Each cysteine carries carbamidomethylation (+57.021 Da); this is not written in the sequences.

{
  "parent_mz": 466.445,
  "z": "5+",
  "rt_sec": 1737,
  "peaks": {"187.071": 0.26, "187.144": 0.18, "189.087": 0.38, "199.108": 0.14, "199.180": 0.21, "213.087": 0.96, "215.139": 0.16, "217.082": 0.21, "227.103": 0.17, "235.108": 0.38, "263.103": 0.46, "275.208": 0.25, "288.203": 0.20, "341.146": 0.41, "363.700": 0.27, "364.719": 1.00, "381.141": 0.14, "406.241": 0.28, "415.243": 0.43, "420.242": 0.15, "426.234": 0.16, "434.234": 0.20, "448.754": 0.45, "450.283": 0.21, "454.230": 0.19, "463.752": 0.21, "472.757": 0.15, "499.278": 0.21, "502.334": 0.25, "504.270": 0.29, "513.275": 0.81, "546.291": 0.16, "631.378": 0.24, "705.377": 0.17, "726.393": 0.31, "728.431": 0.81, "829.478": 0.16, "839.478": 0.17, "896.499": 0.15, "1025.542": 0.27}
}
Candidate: KIAHFEIGEPDFDTPENIKK, 0.99
Modified residues: none
Elemental formula: C106H162N26O33
Bonds covered: 12 of 19
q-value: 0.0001
Protein match: Aminotransferase (COPRO5265_1194, B5Y9Q5)
Position in protein: 32-51
Organism: Coprothermobacter proteolyticus
Observed mass: 2327.189 Da
Order not shown by the fragments: K1-H4, F5-E6, P10-D11, N17-I18
Interpreted peaks:
  364.719 y6 2+
  213.087 int(PD)
  513.275 b9 2+
  728.431 y6
  263.103 int(DF)
  448.754 b8 2+
  415.243 y7 2+
  341.146 int(PEN)
  189.087 int(DT-CO)
  235.108 int(DF-CO)
  726.393 b6
  504.270 b9-H2O 2+
  406.241 y7-H2O 2+
  363.700 b6 2+
  1025.542 b9
  187.071 int(GE)
  502.334 y4
  275.208 y2
  631.378 y5
  217.082 int(DT)
  450.283 b4
  463.752 y8-H2O 2+
  454.230 int(PENI)
  839.478 b7
  227.103 int(EP)
  829.478 y7
  546.291 y9 2+
  896.499 b8
  420.242 b7 2+
  472.757 y8 2+
  199.108 int(TP)

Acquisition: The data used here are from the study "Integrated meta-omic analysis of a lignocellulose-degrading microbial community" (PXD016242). A cellulose-degrading, methane-producing microbial consortium (SEM1b) enriched from a biogas reactor was grown on spruce cellulose and sampled over its life cycle at eight time points in triplicate flasks. Metaproteomics, with metatranscriptomics and metabolomics, was used to estimate absolute protein and RNA levels and protein-to-RNA ratios per population over time. Sample conditions: organism: SEM1b microbial consortium (Ruminiclostridium thermocellum, Coprothermobacter proteolyticus, Methanothermobacter thermautotrophicus and others); material: cells from culture; medium: spruce cellulose medium; time: 23 h. Enzyme used for proteolysis: trypsin. The peptide ions were fragmented by HCD; the mass spectrometer was Q Exactive.